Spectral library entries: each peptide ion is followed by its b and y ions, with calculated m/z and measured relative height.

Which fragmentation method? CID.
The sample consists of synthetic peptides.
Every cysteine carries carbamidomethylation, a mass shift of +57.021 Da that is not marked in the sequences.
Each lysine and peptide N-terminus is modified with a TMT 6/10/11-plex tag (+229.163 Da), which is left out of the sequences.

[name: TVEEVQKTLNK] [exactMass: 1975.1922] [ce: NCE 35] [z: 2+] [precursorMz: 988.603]
# Mass,height,Ion
331.22,85,b1
376.28,510,y1
430.29,128,b2
490.32,510,y2
531.36,170,y5 2+
559.33,553,b3
595.39,42,y6 2+
603.40,425,y3
636.88,149,b7 2+
644.92,383,y7 2+
687.41,319,b8 2+
688.37,999,b4
704.45,765,y4
709.44,638,y8 2+
743.95,191,b9 2+
773.96,213,y9 2+
787.44,638,b5
800.97,829,b10 2+
823.50,468,y10 2+
915.50,574,b6
1061.71,574,y5
1189.77,829,y6
1272.76,744,b7
1288.84,574,y7
1373.80,425,b8
1417.88,531,y8
1486.89,425,b9
1546.92,531,y9
1600.93,638,b10
1645.99,361,y10

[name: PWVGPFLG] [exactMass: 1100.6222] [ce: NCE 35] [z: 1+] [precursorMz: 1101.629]
# Mass,height,Ion
513.30,609,b2
589.33,20,y6
612.37,999,b3
669.39,639,b4
766.44,20,b5
913.51,460,b6
1026.60,919,b7

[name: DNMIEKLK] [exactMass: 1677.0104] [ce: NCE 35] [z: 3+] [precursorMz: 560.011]
# Mass,height,Ion
345.20,416,b1
376.28,500,y1
423.81,999,y3 2+
459.24,125,b2
488.33,333,y4 2+
489.36,208,y2
544.88,250,y5 2+
590.28,208,b3
595.34,416,b6 2+
610.40,125,y6 2+
651.88,208,b7 2+
667.42,916,y7 2+
703.36,208,b4
832.41,375,b5
846.62,125,y3
975.66,42,y4

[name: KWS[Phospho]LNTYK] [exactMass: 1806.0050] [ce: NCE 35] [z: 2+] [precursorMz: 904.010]
# Mass,height,Ion
376.28,440,y1
377.72,50,y4 2+
539.34,400,y2
587.43,889,b1
640.39,290,y3
716.38,130,b7 2+
754.43,350,y4
773.51,529,b2
867.51,999,y5
1034.51,170,y6
1053.59,40,b4
1167.63,150,b5
1220.59,150,y7
1268.68,20,b6
1431.74,60,b7

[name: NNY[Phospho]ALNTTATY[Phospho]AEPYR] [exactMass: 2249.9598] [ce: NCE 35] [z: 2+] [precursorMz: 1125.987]
# Mass,height,Ion
344.21,110,b1
435.24,999,y3
458.26,140,b2
564.28,230,y4
576.24,40,y9 2+
635.31,320,y5
701.29,300,b3
740.33,10,y12 2+
772.32,370,b4
878.34,320,y6
885.41,599,b5
897.36,40,y14 2+
954.38,20,y15 2+
979.39,480,y7
999.45,639,b6
1050.43,939,y8
1100.50,290,b7
1151.48,400,y9
1201.55,150,b8
1252.52,480,y10
1272.58,150,b9
1366.57,509,y11
1373.63,70,b10
1479.65,310,y12
1550.69,270,y13
1616.66,50,b11
1687.70,140,b12
1793.72,80,y14
1816.74,559,b13
1907.76,90,y15

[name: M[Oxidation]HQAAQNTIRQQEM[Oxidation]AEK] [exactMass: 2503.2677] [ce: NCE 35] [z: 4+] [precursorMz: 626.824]
# Mass,height,Ion
321.67,529,b3 2+
357.18,852,b4 2+
362.20,118,y4 2+
376.28,382,y1
377.21,88,b1
392.70,705,b5 2+
426.72,59,y5 2+
456.73,500,b6 2+
505.32,411,y2
513.75,264,b7 2+
514.26,588,b2
551.62,147,b12 3+
554.78,59,y7 2+
564.28,264,b8 2+
574.30,147,y12 3+
576.36,529,y3
594.64,999,b13 3+
597.98,118,y13 3+
620.82,29,b9 2+
632.83,88,y8 2+
642.32,59,b3
643.65,881,b14 3+
664.34,88,y15 3+
667.33,264,b15 3+
689.37,382,y9 2+
698.87,88,b10 2+
710.34,264,b16 3+
713.36,88,b4
723.39,176,y4
739.90,470,y10 2+
762.90,59,b11 2+
784.40,147,b5
796.92,999,y11 2+
826.93,206,b12 2+
852.43,264,y5
860.95,676,y12 2+
891.45,353,b13 2+
896.46,558,y13 2+
912.46,29,b6
931.98,294,y14 2+
964.97,29,b14 2+

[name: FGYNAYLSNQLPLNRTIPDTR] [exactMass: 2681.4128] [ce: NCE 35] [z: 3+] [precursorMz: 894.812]
# Mass,height,Ion
276.17,172,y2
702.38,17,y6
711.37,17,b4
782.40,34,b5
858.48,138,y7
869.48,17,y15 2+
945.47,34,b6
991.03,17,b15 2+
1041.55,34,b16 2+
1043.56,17,y18 2+
1058.55,34,b7
1098.09,69,b17 2+
1145.58,17,b8
1153.60,69,y20 2+
1204.13,999,b19 2+
1254.66,34,b20 2+
1387.68,17,b10
1500.77,52,b11

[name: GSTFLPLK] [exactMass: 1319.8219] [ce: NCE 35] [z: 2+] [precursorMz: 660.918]
# Mass,height,Ion
287.19,30,b1
374.22,50,b2
376.28,320,y1
474.31,10,y6 2+
475.27,110,b3
489.36,40,y2
517.83,50,y7 2+
586.41,999,y3
622.34,400,b4
699.50,220,y4
735.42,669,b5
832.48,40,b6
846.57,90,y5
945.56,140,b7
947.61,70,y6
1034.64,40,y7